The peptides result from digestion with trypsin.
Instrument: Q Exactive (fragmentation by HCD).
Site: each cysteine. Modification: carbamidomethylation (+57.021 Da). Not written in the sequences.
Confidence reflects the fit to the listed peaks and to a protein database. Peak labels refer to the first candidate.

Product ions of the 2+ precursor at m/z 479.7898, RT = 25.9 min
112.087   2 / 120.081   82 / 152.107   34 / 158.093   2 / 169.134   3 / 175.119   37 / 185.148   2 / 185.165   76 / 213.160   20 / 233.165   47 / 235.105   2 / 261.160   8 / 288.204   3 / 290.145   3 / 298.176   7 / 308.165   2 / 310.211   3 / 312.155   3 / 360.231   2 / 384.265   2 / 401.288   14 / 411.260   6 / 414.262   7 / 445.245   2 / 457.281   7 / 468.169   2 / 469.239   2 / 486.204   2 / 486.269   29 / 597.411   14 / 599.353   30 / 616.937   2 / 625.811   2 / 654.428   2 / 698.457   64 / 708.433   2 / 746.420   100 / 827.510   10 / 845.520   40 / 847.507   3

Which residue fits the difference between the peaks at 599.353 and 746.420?
The gap equals 147.067 and corresponds to phenylalanine (F), which has a residue mass of 147.068.

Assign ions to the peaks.
m/z 112.087: immonium R-NH3
m/z 120.081: immonium F
m/z 158.093: y1-NH3
m/z 175.119: y1
m/z 185.165: a2
m/z 213.160: b2
m/z 233.165: int(FL-CO)
m/z 261.160: int(FL)
m/z 290.145: y2
m/z 310.211: int(LK[Crotonyl])
m/z 312.155: int(K[Crotonyl]D)
m/z 360.231: b3
m/z 457.281: int(FLK[Crotonyl])
m/z 469.239: y3-NH3
m/z 486.269: y3
m/z 599.353: y4
m/z 746.420: y5

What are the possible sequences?
LVFLK[Crotonyl]DR, 99%

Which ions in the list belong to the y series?
y1, y2, y3, y4 and y5.

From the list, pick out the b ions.
b2 and b3.

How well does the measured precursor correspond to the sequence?
The theoretical value, m/z 479.7897, yields a relative error of +0.3 ppm.